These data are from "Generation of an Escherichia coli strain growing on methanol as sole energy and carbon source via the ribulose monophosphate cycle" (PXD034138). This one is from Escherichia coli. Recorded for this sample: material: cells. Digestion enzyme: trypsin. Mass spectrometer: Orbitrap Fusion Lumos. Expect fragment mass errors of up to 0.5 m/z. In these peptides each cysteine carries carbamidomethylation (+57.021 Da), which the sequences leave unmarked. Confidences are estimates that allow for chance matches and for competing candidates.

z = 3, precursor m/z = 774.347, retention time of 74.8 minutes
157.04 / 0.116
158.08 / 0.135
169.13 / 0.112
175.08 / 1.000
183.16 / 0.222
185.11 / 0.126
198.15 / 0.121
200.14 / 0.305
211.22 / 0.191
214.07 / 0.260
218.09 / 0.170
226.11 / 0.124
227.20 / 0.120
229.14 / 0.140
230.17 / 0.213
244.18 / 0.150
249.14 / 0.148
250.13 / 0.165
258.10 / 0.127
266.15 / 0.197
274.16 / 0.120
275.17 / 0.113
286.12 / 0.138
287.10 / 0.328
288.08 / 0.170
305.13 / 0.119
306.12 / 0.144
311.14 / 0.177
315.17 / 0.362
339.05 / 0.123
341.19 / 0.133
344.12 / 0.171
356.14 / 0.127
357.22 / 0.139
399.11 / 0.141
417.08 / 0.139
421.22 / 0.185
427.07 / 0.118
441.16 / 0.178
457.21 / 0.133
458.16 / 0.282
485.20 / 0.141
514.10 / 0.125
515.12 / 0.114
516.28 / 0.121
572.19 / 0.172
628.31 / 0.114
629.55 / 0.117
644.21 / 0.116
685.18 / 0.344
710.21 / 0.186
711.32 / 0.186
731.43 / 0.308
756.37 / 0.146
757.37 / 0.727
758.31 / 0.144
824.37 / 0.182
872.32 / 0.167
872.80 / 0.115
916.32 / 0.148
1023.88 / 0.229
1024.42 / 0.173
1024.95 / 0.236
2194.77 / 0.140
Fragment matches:
157.04: y1-H2O
158.08: y1-NH3
175.08: y1
183.16: a2
211.22: b2
250.13: b3-H2O
258.10: b5^2
286.12: y2-H2O
287.10: y2-NH3 or y5^2
344.12: y3-NH3
421.22: y7^2
441.16: y4-NH3
458.16: y4
572.19: y5
685.18: y6
824.37: y7-NH3
Proposed sequence: LPGCSMCLAM[Oxidation]NNDRLNPGER, medium, 80% or LPGCSM[Oxidation]CLAMNNDRLNPGER, very low, 5%
Protein: 3-isopropylmalate dehydratase large subunit (leuC, Q8XA00) | Residues: 404-423